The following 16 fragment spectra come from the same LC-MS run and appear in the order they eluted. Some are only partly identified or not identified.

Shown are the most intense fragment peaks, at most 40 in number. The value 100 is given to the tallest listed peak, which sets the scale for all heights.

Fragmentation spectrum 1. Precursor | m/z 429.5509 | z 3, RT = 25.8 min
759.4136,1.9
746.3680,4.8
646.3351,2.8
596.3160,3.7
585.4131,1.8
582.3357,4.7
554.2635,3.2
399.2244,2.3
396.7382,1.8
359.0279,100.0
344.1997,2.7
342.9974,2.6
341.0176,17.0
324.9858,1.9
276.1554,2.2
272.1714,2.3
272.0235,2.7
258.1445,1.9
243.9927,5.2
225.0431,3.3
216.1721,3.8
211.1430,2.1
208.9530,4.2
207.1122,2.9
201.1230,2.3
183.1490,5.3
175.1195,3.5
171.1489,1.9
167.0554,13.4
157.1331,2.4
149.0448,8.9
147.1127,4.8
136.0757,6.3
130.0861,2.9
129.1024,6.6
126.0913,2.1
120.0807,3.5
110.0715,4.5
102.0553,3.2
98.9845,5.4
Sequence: no reliable match

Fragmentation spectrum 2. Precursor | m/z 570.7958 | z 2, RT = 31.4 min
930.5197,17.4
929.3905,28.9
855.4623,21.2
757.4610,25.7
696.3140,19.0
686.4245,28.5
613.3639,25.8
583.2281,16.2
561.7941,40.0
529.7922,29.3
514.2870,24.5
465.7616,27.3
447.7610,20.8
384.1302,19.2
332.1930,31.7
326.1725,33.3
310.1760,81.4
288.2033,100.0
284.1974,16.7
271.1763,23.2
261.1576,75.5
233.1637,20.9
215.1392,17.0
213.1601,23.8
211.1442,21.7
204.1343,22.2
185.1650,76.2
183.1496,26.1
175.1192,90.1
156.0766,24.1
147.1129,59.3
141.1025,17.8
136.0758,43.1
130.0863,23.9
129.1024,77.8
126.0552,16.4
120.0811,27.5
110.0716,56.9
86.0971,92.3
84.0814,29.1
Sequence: [+42.0106]-M[+15.9949]GHAGAIIAGGK
Assignment confidence: fair
Alternatives: nothing close
Peak assignments: 84.0814 imm. K-NH3; 86.0971 imm. L/I; 110.0716 imm. H; 129.1024 y1-H2O; 130.0863 y1-NH3; 147.1129 y1; 204.1343 y2; 261.1576 y3; 332.1930 y4; 384.1302 b3; 447.7610 y10^2; 561.7941 precursor-H2O^2; 583.2281 b6; 686.4245 y8; 696.3140 b7; 757.4610 y9

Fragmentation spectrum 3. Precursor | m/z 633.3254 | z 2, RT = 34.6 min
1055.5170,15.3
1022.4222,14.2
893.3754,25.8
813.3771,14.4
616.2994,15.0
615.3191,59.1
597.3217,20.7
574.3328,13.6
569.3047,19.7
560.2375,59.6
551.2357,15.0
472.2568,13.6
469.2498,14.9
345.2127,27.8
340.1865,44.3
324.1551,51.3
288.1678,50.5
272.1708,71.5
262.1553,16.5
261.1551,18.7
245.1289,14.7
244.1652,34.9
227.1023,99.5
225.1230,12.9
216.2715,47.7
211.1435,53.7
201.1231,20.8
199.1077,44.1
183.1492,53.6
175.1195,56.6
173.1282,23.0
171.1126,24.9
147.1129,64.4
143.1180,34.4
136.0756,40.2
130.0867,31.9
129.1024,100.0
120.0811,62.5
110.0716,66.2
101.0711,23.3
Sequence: [+26.0157]-LAELQTDHQGK
Assignment confidence: fair
Alternatives: nothing close
Peak assignments: 101.0711 imm. Q; 110.0716 imm. H; 129.1024 y1-H2O; 130.0867 y1-NH3; 147.1129 y1; 183.1492 a2; 211.1435 b2; 340.1865 b3; 469.2498 y4; 813.3771 y7; 1055.5170 y9

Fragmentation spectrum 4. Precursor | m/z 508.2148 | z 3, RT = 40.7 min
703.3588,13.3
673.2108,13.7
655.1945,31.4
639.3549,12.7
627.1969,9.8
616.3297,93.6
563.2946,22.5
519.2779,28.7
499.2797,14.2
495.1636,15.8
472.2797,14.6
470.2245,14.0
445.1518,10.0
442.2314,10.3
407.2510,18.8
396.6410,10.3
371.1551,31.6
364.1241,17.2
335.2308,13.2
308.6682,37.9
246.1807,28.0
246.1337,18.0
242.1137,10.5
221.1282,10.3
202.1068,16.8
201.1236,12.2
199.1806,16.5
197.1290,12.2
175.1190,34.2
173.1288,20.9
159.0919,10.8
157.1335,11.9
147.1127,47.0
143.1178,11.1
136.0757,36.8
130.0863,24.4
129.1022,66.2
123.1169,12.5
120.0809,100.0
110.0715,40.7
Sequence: EN[+0.9840]HMC[+57.0215]FSPGSEVK
Assignment confidence: good
Alternatives: nothing close
Peak assignments: 110.0715 imm. H; 120.0809 imm. F; 129.1022 y1-H2O; 130.0863 y1-NH3; 147.1127 y1; 242.1137 int SPG; 246.1807 y2; 308.6682 y6^2; 364.1241 b3-H2O; 371.1551 int PGSE; 445.1518 b7-H2O^2; 470.2245 int PGSEV; 495.1636 b4-H2O; 519.2779 y5; 616.3297 y6; 655.1945 b5-H2O; 673.2108 b5; 703.3588 y7

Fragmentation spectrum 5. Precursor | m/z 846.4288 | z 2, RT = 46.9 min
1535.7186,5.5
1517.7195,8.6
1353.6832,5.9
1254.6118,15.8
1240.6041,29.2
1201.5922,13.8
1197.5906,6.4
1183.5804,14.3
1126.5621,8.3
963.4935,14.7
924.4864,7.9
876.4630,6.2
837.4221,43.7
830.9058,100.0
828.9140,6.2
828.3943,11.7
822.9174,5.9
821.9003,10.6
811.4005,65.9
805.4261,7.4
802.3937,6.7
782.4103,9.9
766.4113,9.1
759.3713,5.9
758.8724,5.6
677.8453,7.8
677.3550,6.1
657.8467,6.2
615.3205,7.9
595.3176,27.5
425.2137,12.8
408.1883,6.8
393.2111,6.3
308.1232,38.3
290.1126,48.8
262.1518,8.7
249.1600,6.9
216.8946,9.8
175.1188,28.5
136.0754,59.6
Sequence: GSYLGGYSAGR[+28.0313]GIYSR
Assignment confidence: speculative
Alternatives: nothing close
Peak assignments: 136.0754 imm. Y; 175.1188 y1; 262.1518 y2; 290.1126 b3-H2O; 308.1232 b3; 408.1883 y3-NH3; 425.2137 y3; 595.3176 y5; 759.3713 b15^2; 837.4221 precursor-H2O^2; 1197.5906 y11-NH3; 1254.6118 y12-NH3

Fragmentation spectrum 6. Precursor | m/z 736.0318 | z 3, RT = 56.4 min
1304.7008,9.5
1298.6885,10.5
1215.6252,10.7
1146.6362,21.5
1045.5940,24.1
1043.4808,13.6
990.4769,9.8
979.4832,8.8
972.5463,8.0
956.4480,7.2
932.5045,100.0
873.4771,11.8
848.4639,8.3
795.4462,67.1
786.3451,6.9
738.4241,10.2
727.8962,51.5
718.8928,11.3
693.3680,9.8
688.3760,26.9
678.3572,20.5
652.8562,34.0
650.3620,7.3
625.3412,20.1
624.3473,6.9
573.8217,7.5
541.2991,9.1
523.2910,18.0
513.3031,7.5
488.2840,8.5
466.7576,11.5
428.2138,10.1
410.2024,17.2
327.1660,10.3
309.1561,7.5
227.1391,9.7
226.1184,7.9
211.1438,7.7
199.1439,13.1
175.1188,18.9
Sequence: [+26.0157]-ISGASEKDIVHSGLAYTM[+15.9949]ER
Assignment confidence: speculative
Alternatives: nothing close
Peak assignments: 175.1188 y1; 199.1439 a2; 227.1391 b2; 786.3451 y6; 956.4480 y8; 979.4832 y9-CH4SO; 990.4769 y18^2; 1043.4808 y9

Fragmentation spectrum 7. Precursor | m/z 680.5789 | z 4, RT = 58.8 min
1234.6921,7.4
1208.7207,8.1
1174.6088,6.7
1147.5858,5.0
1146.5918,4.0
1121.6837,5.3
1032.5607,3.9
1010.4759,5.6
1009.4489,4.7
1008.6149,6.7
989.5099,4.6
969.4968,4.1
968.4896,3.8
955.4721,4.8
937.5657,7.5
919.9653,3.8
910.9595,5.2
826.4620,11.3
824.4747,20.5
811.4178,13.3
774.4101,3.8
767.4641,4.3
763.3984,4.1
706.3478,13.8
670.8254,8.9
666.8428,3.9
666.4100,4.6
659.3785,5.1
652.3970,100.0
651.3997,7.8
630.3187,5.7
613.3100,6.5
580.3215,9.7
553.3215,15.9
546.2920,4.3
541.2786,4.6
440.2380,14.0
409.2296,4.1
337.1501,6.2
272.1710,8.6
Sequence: AVSGGYSC[+57.0215]VTM[+15.9949]GGDH[+15.9949]SLAIGTIIGHAR
Assignment confidence: speculative
Alternatives: nothing close
Peak assignments: 440.2380 y4; 553.3215 y5; 666.4100 y6; 767.4641 y7; 824.4747 y8; 910.9595 y18-H2O^2; 919.9653 y18^2; 937.5657 y9; 969.4968 y19^2; 1008.6149 y10; 1121.6837 y11; 1208.7207 y12

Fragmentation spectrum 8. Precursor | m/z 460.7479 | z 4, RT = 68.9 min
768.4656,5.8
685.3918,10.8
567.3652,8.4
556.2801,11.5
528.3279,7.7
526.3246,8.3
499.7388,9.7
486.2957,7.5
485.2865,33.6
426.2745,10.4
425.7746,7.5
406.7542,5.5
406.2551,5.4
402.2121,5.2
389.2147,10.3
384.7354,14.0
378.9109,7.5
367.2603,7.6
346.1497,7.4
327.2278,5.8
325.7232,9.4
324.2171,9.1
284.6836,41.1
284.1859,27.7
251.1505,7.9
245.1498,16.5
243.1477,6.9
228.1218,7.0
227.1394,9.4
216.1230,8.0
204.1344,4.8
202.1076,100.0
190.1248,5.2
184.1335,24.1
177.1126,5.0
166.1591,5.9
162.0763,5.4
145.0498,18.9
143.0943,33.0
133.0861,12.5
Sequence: IHN[+0.9840]DVDRFLINLGQGK
Assignment confidence: tentative
Alternatives: nothing close
Peak assignments: 204.1344 y2; 251.1505 b2; 389.2147 y4; 499.7388 b8^2; 556.2801 b9^2

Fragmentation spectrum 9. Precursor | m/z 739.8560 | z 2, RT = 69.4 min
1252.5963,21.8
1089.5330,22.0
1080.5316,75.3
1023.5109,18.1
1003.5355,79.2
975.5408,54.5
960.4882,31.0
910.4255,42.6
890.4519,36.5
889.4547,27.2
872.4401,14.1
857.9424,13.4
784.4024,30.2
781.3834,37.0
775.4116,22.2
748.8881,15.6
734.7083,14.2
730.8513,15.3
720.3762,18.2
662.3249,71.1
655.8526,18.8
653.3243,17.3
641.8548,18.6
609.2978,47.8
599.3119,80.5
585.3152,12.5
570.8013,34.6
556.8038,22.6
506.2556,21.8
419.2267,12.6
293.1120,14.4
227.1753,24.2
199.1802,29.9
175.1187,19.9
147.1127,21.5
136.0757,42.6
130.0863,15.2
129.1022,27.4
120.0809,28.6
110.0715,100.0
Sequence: no peptide assigned

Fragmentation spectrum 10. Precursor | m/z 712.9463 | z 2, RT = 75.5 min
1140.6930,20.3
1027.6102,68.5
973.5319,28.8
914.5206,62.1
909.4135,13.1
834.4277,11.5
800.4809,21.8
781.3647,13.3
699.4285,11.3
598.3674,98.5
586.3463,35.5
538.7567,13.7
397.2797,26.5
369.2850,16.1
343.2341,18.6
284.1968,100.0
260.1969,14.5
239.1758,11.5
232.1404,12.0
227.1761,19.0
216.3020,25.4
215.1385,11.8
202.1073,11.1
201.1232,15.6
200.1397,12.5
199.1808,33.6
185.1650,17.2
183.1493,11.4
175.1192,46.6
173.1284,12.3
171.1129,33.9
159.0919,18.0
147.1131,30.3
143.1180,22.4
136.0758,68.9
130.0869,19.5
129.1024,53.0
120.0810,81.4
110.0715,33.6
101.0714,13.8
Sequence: GLLIINTLPWKR at M+1
Assignment confidence: firm
Alternatives: nothing close
Peak assignments: 143.1180 a2; 159.0919 imm. W; 171.1129 b2; 175.1192 y1; 284.1968 b3; 369.2850 a4; 397.2797 b4; 586.3463 y4; 699.4285 y5; 800.4809 y6; 914.5206 y7; 1027.6102 y8; 1140.6930 y9

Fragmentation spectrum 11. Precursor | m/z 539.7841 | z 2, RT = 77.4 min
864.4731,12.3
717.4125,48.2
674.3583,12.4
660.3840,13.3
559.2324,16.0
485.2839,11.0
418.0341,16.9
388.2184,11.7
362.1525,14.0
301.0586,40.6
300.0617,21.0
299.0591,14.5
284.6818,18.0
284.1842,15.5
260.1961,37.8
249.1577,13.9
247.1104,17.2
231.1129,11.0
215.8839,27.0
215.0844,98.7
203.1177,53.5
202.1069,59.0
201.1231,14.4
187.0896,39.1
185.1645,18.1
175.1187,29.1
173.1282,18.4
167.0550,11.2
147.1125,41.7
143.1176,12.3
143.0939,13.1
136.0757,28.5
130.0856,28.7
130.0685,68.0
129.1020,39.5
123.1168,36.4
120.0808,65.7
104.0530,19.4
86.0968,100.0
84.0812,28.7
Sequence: [+26.0157]-MGFGGTLEIK
Assignment confidence: good
Alternatives: nothing close
Peak assignments: 84.0812 imm. K-NH3; 86.0968 imm. L/I; 104.0530 imm. M; 120.0808 imm. F; 129.1020 y1-H2O; 130.0685 a1; 130.0856 y1-NH3; 147.1125 y1; 187.0896 a2; 215.0844 b2; 260.1961 y2; 362.1525 b3; 559.2324 b6-H2O; 717.4125 y7; 864.4731 y8

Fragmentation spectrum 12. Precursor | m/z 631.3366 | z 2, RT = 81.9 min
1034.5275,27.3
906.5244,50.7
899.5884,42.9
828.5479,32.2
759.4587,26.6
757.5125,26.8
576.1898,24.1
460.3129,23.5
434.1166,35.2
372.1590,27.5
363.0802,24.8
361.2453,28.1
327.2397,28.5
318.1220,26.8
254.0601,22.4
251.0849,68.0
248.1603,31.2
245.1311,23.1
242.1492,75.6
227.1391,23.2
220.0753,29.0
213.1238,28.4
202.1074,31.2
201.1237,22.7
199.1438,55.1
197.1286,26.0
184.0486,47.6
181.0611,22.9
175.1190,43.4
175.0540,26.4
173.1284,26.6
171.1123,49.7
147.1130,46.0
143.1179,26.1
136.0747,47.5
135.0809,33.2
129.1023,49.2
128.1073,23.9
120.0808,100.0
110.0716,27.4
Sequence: [+42.0106]-C[+57.0215]C[+57.0215]AAAIIVLTK
Assignment confidence: good
Alternatives: nothing close
Peak assignments: 129.1023 y1-H2O; 147.1130 y1; 175.0540 a1; 248.1603 y2; 361.2453 y3; 363.0802 b2; 434.1166 b3; 460.3129 y4; 576.1898 b5; 757.5125 y7; 828.5479 y8; 899.5884 y9

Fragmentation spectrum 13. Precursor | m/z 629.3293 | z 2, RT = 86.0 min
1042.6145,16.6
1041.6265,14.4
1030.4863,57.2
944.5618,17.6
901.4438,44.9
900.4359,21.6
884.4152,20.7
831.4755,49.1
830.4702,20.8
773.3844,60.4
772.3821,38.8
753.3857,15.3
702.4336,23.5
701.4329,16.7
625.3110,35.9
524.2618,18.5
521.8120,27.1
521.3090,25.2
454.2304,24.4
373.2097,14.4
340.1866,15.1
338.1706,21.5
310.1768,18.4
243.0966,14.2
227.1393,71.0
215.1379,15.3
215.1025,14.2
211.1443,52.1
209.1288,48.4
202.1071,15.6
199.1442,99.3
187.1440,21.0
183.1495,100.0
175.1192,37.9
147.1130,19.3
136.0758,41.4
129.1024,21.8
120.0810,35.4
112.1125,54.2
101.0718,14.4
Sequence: [+26.0157]-LADQIFAYYK
Assignment confidence: speculative
Alternatives: nothing close
Peak assignments: 101.0718 imm. Q; 112.1125 a1; 120.0810 imm. F; 129.1024 y1-H2O; 136.0758 imm. Y; 147.1130 y1; 183.1495 a2; 211.1443 b2; 310.1768 y2; 454.2304 b4; 524.2618 y8^2; 1030.4863 y8-NH3

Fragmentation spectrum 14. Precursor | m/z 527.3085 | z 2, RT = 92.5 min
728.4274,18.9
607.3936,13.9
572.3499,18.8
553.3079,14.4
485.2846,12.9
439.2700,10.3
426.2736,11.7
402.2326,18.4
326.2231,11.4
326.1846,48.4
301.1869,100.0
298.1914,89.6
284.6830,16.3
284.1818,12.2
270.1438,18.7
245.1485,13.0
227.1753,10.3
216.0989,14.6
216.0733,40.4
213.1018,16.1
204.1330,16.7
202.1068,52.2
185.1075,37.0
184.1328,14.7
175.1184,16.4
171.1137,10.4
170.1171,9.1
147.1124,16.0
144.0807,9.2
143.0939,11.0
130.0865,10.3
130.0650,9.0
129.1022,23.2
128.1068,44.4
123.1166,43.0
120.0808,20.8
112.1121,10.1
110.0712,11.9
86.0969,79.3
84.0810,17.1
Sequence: [+26.0157]-LWLNVTPGK
Assignment confidence: good
Alternatives: nothing close
Peak assignments: 84.0810 imm. K-NH3; 86.0969 imm. L/I; 112.1121 a1; 129.1022 y1-H2O; 130.0865 y1-NH3; 147.1124 y1; 204.1330 y2; 298.1914 a2; 301.1869 y3; 326.1846 b2; 402.2326 y4; 439.2700 b3; 553.3079 b4; 728.4274 y7

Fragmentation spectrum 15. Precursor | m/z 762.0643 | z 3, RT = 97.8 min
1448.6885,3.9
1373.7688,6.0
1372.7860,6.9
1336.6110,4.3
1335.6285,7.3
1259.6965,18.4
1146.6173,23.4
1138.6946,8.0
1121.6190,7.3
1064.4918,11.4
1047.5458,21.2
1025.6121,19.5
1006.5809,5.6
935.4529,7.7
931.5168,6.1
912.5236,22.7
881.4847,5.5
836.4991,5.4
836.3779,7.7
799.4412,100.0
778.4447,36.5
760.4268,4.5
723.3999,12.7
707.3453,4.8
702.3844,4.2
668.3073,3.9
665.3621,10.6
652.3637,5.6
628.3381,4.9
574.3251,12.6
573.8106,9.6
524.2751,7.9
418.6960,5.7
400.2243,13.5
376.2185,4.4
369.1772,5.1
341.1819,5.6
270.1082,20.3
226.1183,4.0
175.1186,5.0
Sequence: [+42.0106]-HTLGQQEVEVDGLIAYIAGTK
Assignment confidence: fair
Alternatives: nothing close
Peak assignments: 226.1183 b4^2; 376.2185 y4; 418.6960 b7^2; 652.3637 y6; 668.3073 b12^2; 707.3453 b6; 723.3999 y7; 836.3779 b7; 836.4991 y8; 935.4529 b8; 1006.5809 y10; 1064.4918 b9; 1121.6190 y11; 1335.6285 b12; 1448.6885 b13

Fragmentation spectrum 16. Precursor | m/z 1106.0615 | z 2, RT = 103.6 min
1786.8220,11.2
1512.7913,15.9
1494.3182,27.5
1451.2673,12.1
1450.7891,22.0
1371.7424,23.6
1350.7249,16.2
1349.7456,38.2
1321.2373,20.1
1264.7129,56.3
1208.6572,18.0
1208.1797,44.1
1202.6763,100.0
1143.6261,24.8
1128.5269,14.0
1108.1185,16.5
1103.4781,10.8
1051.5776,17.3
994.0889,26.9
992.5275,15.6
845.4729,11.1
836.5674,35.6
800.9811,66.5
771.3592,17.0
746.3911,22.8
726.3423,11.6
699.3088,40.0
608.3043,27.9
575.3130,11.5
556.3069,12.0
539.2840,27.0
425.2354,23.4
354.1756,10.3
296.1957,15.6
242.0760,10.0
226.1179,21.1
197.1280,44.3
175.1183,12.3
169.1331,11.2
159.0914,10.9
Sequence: [+26.0157]-LGVENC[+57.0215]YFPIFVSQAALEK
Assignment confidence: good
Alternatives: nothing close
Peak assignments: 169.1331 a2; 197.1280 b2; 296.1957 b3; 425.2354 b4; 539.2840 b5; 699.3088 b6; 746.3911 y7; 845.4729 y8; 992.5275 y9; 1202.6763 y11; 1349.7456 y12; 1512.7913 y13

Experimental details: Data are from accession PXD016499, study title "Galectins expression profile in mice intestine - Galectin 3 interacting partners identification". Taxonomy: Mus musculus. Recorded for this sample: strain: C57BL/6; material: jejunum enterocytes. Proteins were subjected to digestion with trypsin. Precursor fragmentation: HCD.